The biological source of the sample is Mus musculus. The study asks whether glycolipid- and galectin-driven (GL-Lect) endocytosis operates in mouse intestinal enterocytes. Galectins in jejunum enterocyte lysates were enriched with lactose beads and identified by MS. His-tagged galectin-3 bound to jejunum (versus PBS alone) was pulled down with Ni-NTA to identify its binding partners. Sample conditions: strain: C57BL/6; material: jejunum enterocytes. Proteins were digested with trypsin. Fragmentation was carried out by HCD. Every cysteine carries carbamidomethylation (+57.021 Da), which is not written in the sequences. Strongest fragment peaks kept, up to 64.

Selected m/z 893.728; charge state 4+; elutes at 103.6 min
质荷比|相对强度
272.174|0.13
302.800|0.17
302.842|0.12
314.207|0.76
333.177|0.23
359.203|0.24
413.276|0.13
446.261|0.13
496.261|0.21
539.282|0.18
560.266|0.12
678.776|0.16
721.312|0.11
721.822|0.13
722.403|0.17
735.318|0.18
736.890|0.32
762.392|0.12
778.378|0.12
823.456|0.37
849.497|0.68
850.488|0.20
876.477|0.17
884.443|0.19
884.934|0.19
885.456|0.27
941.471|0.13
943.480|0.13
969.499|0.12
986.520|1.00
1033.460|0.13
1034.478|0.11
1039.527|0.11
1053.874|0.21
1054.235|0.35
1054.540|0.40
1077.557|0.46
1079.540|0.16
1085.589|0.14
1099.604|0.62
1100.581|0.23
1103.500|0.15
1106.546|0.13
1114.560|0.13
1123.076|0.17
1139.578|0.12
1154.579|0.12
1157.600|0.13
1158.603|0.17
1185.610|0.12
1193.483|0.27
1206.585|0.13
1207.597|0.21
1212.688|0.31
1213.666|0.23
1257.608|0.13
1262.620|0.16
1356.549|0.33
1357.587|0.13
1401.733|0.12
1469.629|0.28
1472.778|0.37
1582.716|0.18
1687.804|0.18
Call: SLLVPSDFLSVHLSWLSAFPLGQPFSLHHPSR (confidence 0.60)
Peak identities: 359.203 is y3, 496.261 is y4, 1077.557 is y9, 539.282 is y9^2+, 1472.778 is y13, 736.890 is y13^2+, 1053.874 is y28^3+, 314.207 is b3, 413.276 is b4
Probable co-eluting peptide: WLGHFYGGDCYLLLYTYLIGEK (3+, m/z 894.44): 333.177 is y3, 446.261 is y4, 722.403 is y6, 823.456 is y7, 986.520 is y8, 1099.604 is y9, 1193.483 is b10, 1212.688 is y10, 1356.549 is b11, 1469.629 is b12, 1582.716 is b13